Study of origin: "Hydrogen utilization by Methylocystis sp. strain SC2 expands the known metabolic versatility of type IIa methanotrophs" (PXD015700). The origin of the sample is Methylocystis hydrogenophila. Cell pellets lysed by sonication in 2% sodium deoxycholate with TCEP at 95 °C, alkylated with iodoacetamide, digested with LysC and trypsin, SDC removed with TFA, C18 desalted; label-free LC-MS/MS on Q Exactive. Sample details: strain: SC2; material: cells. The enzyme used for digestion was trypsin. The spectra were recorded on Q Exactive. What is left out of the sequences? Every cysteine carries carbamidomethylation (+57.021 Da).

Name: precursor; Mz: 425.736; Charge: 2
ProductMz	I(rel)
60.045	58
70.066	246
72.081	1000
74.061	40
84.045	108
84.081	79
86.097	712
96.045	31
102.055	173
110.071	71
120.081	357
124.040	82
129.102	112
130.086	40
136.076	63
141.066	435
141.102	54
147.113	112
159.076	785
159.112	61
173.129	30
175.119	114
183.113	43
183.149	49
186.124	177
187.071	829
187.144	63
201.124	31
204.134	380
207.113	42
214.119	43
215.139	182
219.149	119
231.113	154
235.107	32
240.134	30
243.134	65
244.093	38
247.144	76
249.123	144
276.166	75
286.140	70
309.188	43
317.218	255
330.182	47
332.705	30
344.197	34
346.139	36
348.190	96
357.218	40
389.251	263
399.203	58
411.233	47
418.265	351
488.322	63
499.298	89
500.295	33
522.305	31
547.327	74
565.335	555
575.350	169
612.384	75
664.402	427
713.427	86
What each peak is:
ion	m/z
imm(V)	72.081
imm(T)	74.061
imm(E-H2O)	84.045
imm(K-NH3)	84.081
imm(L/I)	86.097
imm(E)	102.055
imm(F)	120.081
y1-H2O	129.102
y1-NH3	130.086
y1	147.113
a2	159.076
y2-H2O	186.124
b2	187.071
TL-CO internal	187.144
y4-NH3++	201.124
y2	204.134
TL internal	215.139
VF-CO internal	219.149
FT-H2O internal	231.113
VF internal	247.144
FT internal	249.123
b3	286.140
y3	317.218
VFT-H2O internal	330.182
y6++	332.705
VFT internal	348.190
y4	418.265
y5-H2O	547.327
y5	565.335
y6	664.402
Leading candidate: GEVFTLGK
Conf.: very high, 99%
Mods: none | Formula: C39H63N9O12 | Theoretical neutral mass: 849.4596 Da | Intensity explained: 74% | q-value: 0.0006 | Residues whose order the peaks leave open: G1-E2